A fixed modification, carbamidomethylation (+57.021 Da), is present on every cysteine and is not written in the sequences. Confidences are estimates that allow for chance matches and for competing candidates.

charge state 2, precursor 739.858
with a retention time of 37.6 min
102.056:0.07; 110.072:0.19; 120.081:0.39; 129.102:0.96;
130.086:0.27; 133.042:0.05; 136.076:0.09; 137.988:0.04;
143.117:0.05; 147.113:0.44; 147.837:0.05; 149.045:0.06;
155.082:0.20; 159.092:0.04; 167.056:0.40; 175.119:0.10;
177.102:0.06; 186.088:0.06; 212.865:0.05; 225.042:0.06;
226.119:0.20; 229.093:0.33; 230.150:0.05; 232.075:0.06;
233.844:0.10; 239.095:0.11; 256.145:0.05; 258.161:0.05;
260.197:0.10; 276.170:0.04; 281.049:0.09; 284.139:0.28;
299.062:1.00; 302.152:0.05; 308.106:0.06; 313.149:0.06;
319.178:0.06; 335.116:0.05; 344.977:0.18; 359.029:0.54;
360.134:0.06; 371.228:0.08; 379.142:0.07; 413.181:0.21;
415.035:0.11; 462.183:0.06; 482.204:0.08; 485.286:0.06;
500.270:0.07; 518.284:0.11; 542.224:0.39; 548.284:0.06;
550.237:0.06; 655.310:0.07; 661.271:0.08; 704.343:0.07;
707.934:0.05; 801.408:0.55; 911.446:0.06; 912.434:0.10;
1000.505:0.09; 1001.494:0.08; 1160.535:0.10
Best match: (carb)-KFCAQPWEEIK 0.98
Mods: carbamylation on the N-terminus | Chemical formula: C67H99N17O19S | Bond coverage: 7 of 10 | Protein's organism: Homo sapiens | Neutral mass: 1477.701 Da | Residues whose order the peaks leave open: K1-F2, P6-W7
Assignments:
102.056:0.07 "E immonium"; 110.072:0.19 "unknown"; 120.081:0.39 "F immonium"; 129.102:0.96 "y1-H2O";
130.086:0.27 "y1-NH3"; 133.042:0.05 "C(cam) immonium"; 136.076:0.09 "unknown"; 137.988:0.04 "unknown";
143.117:0.05 "unknown"; 147.113:0.44 "y1"; 147.837:0.05 "unknown"; 149.045:0.06 "unknown";
155.082:0.20 "unknown"; 159.092:0.04 "W immonium"; 167.056:0.40 "unknown"; 175.119:0.10 "unknown";
177.102:0.06 "unknown"; 186.088:0.06 "unknown"; 212.865:0.05 "unknown"; 225.042:0.06 "unknown";
226.119:0.20 "unknown"; 229.093:0.33 "unknown"; 230.150:0.05 "unknown"; 232.075:0.06 "unknown";
233.844:0.10 "unknown"; 239.095:0.11 "unknown"; 256.145:0.05 "unknown"; 258.161:0.05 "unknown";
260.197:0.10 "y2"; 276.170:0.04 "unknown"; 281.049:0.09 "unknown"; 284.139:0.28 "unknown";
299.062:1.00 "unknown"; 302.152:0.05 "b2-NH3"; 308.106:0.06 "unknown"; 313.149:0.06 "unknown";
319.178:0.06 "b2"; 335.116:0.05 "unknown"; 344.977:0.18 "unknown"; 359.029:0.54 "unknown";
360.134:0.06 "internal CAQ"; 371.228:0.08 "y3-H2O"; 379.142:0.07 "internal FCA"; 413.181:0.21 "internal PWE";
415.035:0.11 "unknown"; 462.183:0.06 "b3-NH3"; 482.204:0.08 "unknown"; 485.286:0.06 "unknown";
500.270:0.07 "y4-H2O"; 518.284:0.11 "y4"; 542.224:0.39 "internal PWEE"; 548.284:0.06 "unknown";
550.237:0.06 "b4"; 655.310:0.07 "internal PWEEI"; 661.271:0.08 "b5-NH3"; 704.343:0.07 "unknown";
707.934:0.05 "unknown"; 801.408:0.55 "y6"; 911.446:0.06 "y7-H2O"; 912.434:0.10 "y7-NH3";
1000.505:0.09 "y8"; 1001.494:0.08 "unknown"; 1160.535:0.10 "y9"

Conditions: The sample under study is from Homo sapiens. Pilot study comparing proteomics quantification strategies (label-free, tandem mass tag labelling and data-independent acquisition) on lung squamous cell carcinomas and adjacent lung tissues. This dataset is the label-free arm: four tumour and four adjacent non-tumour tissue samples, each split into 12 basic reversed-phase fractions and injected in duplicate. The sample: material: lung tissue; clinical group: lung squamous cell carcinoma tumor; method: label-free LC-MS/MS, Q Exactive, basic reversed-phase fractionation; fraction: bRPLC fraction 02. Cleavage enzyme: trypsin. Fragmentation was carried out by HCD.